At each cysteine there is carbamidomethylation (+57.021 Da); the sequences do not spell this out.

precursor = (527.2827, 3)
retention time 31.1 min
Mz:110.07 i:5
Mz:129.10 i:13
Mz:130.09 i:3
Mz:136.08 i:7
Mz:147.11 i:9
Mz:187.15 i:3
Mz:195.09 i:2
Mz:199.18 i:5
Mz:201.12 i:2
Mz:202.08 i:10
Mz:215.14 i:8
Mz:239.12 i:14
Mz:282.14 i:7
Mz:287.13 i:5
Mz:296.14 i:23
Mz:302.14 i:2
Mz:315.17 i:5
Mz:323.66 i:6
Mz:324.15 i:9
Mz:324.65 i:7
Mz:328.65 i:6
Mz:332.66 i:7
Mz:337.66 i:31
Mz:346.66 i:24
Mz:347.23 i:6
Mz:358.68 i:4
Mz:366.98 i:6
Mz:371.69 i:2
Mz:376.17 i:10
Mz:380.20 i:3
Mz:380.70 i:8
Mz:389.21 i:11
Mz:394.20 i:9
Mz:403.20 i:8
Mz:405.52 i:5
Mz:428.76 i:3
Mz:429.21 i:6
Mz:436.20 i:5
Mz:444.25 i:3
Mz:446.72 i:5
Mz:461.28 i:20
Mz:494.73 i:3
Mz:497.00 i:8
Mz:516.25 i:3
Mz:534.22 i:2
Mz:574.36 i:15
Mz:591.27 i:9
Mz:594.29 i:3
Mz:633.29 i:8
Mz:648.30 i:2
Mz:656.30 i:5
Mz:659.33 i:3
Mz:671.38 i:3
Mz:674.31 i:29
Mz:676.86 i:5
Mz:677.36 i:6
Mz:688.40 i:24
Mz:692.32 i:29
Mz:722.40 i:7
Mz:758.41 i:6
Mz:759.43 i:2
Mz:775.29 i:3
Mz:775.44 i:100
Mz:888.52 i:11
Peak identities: 147.11 is y1 +K, 347.23 is y3 +SI, 461.28 is y4 +N, 574.36 is y5 +I, 688.40 is y6 +N, 775.44 is y7 +S, 888.52 is y8 +L, 239.12 is b2 +TH, 376.17 is b3 +H, 591.27 is b5 +TN, 296.14 is b5 2+, 692.32 is b6 +T, 346.66 is b6 2+, 403.20 is b7 2+ +L, 446.72 is b8 2+ +S, 129.10 is y1-H2O, 130.09 is y1-NH3, 444.25 is y4-NH3, 671.38 is y6-NH3, 758.41 is y7-NH3, 287.13 is b5-H2O 2+, 674.31 is b6-H2O, 337.66 is b6-H2O 2+, 394.20 is b7-H2O 2+, 494.73 is b9-H2O 2+, 187.15 is TL-CO internal, 201.12 is LS internal, 202.08 is SN internal, 215.14 is TL internal, 315.17 is LSN internal, 429.21 is SNIN internal, 110.07 is H immonium
Assignment: THHTNTLSNINSIK (confidence 0.99)
Chemical formula: C66H110N22O23
Calculated monoisotopic mass: 1578.8114 Da
Matched intensity: 73%
Protein match: A-kinase anchor protein 11 (AKAP11, Q9UKA4)
Position in protein: 506-519
Observed mass: 1578.826 Da
Order taken from the database: T1-H2, T4-N5, S12-I13

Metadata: organism=Homo sapiens. Digestion: trypsin. Fragmentation method: HCD.